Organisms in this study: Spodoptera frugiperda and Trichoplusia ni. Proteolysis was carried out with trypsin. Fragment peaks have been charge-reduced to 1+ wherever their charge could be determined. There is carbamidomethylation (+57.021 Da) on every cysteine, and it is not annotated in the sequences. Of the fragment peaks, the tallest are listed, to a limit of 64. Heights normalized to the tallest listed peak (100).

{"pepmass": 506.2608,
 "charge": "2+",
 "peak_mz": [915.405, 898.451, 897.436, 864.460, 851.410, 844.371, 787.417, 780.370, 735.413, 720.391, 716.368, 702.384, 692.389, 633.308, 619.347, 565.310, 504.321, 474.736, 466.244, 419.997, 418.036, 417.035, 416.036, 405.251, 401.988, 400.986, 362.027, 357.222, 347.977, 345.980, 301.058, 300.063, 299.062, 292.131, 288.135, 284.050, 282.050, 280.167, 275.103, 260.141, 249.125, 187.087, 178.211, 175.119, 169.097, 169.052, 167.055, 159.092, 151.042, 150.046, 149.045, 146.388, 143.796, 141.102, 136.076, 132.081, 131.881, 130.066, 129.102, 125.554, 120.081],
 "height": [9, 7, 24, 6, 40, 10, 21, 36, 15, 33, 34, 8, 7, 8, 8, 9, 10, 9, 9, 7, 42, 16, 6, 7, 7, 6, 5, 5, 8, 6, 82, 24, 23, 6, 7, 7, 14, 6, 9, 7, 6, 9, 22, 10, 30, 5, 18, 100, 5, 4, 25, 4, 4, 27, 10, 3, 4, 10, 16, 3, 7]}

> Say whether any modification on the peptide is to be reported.
None.

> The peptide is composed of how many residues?
Length: 8 residues.

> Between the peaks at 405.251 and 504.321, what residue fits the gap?
The separation is 99.070, consistent with valine (V) at residue mass 99.068.

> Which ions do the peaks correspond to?
292.131: y2 +WS, 405.251: b3 +KYI, 504.321: b4 +V, 619.347: b5 +D, 720.391: b6 +T, 702.384: b6-H2O, 136.076: Y immonium, 159.092: W immonium

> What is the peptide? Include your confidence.
KYIVDTWS (strong, 90%)

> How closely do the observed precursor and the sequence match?
The calculated m/z is 506.2609, so the error is -0.2 ppm.

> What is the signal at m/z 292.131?
m/z 292.131: y2, the last 2 residues (WS), charge 1+.

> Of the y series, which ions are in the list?
y2.